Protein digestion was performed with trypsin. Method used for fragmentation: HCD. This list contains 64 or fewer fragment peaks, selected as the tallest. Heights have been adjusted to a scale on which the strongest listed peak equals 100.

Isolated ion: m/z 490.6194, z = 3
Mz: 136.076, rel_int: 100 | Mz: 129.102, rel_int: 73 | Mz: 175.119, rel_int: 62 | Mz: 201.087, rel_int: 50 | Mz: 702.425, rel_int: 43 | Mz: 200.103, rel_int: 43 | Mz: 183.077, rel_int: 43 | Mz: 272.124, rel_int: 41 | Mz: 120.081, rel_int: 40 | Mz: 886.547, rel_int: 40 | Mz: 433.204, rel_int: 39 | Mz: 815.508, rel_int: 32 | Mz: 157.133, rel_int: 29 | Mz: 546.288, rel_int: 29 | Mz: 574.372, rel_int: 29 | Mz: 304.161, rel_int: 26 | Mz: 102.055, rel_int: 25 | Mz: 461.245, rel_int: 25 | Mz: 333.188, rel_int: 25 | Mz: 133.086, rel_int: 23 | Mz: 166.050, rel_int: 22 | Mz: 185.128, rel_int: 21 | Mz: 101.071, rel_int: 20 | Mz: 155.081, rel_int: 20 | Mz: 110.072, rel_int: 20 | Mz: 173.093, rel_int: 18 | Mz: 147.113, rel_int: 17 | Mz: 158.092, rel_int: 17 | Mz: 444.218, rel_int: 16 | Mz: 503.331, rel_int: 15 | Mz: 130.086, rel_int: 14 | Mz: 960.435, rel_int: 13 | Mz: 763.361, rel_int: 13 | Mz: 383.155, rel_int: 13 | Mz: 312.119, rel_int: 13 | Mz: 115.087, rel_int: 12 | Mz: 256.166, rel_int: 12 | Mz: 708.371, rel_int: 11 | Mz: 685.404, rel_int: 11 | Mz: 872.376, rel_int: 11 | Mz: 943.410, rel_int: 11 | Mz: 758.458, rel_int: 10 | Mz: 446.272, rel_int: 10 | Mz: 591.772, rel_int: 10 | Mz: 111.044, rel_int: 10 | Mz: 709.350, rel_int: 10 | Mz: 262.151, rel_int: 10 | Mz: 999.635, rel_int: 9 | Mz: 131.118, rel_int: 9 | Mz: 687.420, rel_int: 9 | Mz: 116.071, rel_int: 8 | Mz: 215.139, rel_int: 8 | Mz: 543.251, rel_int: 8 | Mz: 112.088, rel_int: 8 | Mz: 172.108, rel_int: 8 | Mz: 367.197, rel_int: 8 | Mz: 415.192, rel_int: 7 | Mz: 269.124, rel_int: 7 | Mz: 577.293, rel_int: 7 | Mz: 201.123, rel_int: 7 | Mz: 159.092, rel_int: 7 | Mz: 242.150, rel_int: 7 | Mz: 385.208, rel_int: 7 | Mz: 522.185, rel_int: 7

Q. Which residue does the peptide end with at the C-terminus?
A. Lysine, K.

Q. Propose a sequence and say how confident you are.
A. AQAEALALQASLRK
Confidence: 99%
Alternatives: n/a

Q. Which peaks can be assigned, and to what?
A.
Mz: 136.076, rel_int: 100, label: none | Mz: 129.102, rel_int: 73, label: y1-H2O | Mz: 175.119, rel_int: 62, label: none | Mz: 201.087, rel_int: 50, label: none | Mz: 702.425, rel_int: 43, label: y6 | Mz: 200.103, rel_int: 43, label: b2 | Mz: 183.077, rel_int: 43, label: b2-NH3 | Mz: 272.124, rel_int: 41, label: internal-AEA | Mz: 120.081, rel_int: 40, label: none | Mz: 886.547, rel_int: 40, label: y8 | Mz: 433.204, rel_int: 39, label: none | Mz: 815.508, rel_int: 32, label: y7 | Mz: 157.133, rel_int: 29, label: none | Mz: 546.288, rel_int: 29, label: none | Mz: 574.372, rel_int: 29, label: y5 | Mz: 304.161, rel_int: 26, label: none | Mz: 102.055, rel_int: 25, label: immonium E | Mz: 461.245, rel_int: 25, label: none | Mz: 333.188, rel_int: 25, label: none | Mz: 133.086, rel_int: 23, label: none | Mz: 166.050, rel_int: 22, label: none | Mz: 185.128, rel_int: 21, label: none | Mz: 101.071, rel_int: 20, label: immonium Q | Mz: 155.081, rel_int: 20, label: none | Mz: 110.072, rel_int: 20, label: none | Mz: 173.093, rel_int: 18, label: none | Mz: 147.113, rel_int: 17, label: y1 | Mz: 158.092, rel_int: 17, label: none | Mz: 444.218, rel_int: 16, label: none | Mz: 503.331, rel_int: 15, label: y4 | Mz: 130.086, rel_int: 14, label: y1-NH3 | Mz: 960.435, rel_int: 13, label: none | Mz: 763.361, rel_int: 13, label: none | Mz: 383.155, rel_int: 13, label: b4-NH3 | Mz: 312.119, rel_int: 13, label: none | Mz: 115.087, rel_int: 12, label: none | Mz: 256.166, rel_int: 12, label: internal-ALA | Mz: 708.371, rel_int: 11, label: none | Mz: 685.404, rel_int: 11, label: y6-NH3 | Mz: 872.376, rel_int: 11, label: none | Mz: 943.410, rel_int: 11, label: none | Mz: 758.458, rel_int: 10, label: none | Mz: 446.272, rel_int: 10, label: none | Mz: 591.772, rel_int: 10, label: none | Mz: 111.044, rel_int: 10, label: none | Mz: 709.350, rel_int: 10, label: none | Mz: 262.151, rel_int: 10, label: none | Mz: 999.635, rel_int: 9, label: y9 | Mz: 131.118, rel_int: 9, label: none | Mz: 687.420, rel_int: 9, label: none | Mz: 116.071, rel_int: 8, label: none | Mz: 215.139, rel_int: 8, label: none | Mz: 543.251, rel_int: 8, label: none | Mz: 112.088, rel_int: 8, label: immonium R-NH3 | Mz: 172.108, rel_int: 8, label: a2 | Mz: 367.197, rel_int: 8, label: none | Mz: 415.192, rel_int: 7, label: none | Mz: 269.124, rel_int: 7, label: none | Mz: 577.293, rel_int: 7, label: none | Mz: 201.123, rel_int: 7, label: none | Mz: 159.092, rel_int: 7, label: none | Mz: 242.150, rel_int: 7, label: none | Mz: 385.208, rel_int: 7, label: internal-AEAL | Mz: 522.185, rel_int: 7, label: none

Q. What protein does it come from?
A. Transforming acidic coiled-coil-containing protein 3 (TACC3, Q9Y6A5), residues 789 to 802.

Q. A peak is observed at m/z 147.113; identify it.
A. At m/z 147.113 the ion is y1, which denotes the last residue (K), charge 1+.

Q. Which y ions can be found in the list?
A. y1, y4, y5, y6, y7, y8 and y9.